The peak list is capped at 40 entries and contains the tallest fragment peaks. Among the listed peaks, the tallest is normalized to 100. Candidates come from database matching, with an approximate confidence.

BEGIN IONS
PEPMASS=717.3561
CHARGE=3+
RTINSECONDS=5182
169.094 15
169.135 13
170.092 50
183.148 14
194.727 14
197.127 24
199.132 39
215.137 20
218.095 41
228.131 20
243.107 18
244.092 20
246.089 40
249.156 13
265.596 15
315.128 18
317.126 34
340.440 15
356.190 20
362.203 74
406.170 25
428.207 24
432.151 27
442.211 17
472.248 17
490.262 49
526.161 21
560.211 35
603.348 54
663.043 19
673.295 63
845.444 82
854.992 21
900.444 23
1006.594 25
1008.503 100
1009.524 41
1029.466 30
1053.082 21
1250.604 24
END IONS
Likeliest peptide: NMADQIVQEIYNQIQSQK
Estimated confidence: secure, 99%
PTMs: none | Monoisotopic mass: 2149.0474 Da | Mass error: -0.4 ppm | Intensity explained: 62% | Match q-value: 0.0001 | Order not shown by the fragments: N1-M2, V7-E9, N12-Q13, S16-K18
Annotation: 218.095 -> a2; 228.131 -> internal-VQ; 243.107 -> internal-NQ; 244.092 -> internal-DQ; 246.089 -> b2; 315.128 -> internal-ADQ; 317.126 -> b3; 356.190 -> internal-NQI; 362.203 -> y3; 406.170 -> internal-YNQ; 432.151 -> b4; 472.248 -> y4-H2O; 490.262 -> y4; 560.211 -> b5; 603.348 -> y5; 673.295 -> b6; 845.444 -> y7; 1008.503 -> y8; 1029.466 -> b9

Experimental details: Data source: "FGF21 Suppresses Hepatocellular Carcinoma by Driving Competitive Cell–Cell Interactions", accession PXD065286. In terms of species, the sample is from Canis lupus familiaris. Conditions of this sample: strain: MDCK; material: cells; genotype: FLAG-tagged ASK1 stable expression with tetracycline-inducible Scrib shRNA; extract: biotin switch, anti-FLAG immunoprecipitation of ASK1, trypsin digest. Digestion protease: trypsin. Acquisition was done on Q Exactive.